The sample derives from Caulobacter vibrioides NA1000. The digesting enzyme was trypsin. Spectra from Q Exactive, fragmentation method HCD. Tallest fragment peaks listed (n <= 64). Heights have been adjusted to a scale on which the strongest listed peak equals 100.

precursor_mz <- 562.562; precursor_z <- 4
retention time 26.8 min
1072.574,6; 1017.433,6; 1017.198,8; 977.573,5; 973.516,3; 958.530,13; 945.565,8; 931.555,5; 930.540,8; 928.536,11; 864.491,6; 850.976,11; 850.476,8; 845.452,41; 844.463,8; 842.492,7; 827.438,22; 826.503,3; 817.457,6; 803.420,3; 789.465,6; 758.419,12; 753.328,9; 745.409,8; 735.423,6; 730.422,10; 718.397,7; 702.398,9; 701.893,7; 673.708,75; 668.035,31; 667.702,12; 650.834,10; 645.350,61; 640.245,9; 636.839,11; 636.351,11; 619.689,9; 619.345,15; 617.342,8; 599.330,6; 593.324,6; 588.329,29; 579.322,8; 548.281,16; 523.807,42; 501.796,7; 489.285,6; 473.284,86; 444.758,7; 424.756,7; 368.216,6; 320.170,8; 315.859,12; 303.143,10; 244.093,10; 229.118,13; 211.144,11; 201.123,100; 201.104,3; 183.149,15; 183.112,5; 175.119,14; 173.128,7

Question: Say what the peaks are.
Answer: 175.12 y1, 183.15 int PL-CO, 201.12 a2, 211.14 int PL, 229.12 b2, 244.09 int NE, 315.86 y8+++, 320.17 int YR, 368.22 y6++, 424.76 y7++, 473.28 y8++, 489.29 y4, 523.81 y9++, 548.28 b4, 579.32 y10-H2O++, 588.33 y10++, 636.35 y5, 636.84 y11-NH3++, 645.35 y11++, 673.71 y17+++, 701.89 y12++, 702.40 y12++ M+1, 718.40 y6-NH3, 730.42 a6, 735.42 y6, 745.41 y13++, 758.42 b6, 817.46 a7, 827.44 b7-H2O, 845.45 b7, 850.48 y15++, 850.98 y15++ M+1, 930.54 a8, 945.57 y8, 958.53 b8, 1072.57 b9

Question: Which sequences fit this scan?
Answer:
1) DLYRPLSLNETPIVFTGRR (confident, 99%)

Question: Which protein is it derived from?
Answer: UDP-glucose 6-dehydrogenase (CCNA_02465, A0A0H3C9U8), residues 183 to 201; it is shared, with other genes numbering 1.

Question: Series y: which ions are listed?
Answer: y1, y4, y5, y6, y7, y8, y9, y10, y11, y12, y13, y15 and y17.

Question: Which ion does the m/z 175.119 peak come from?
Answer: At m/z 175.119: y1, corresponding to the last residue (R), charge 1+.

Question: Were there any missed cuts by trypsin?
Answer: 1 missed, following R18.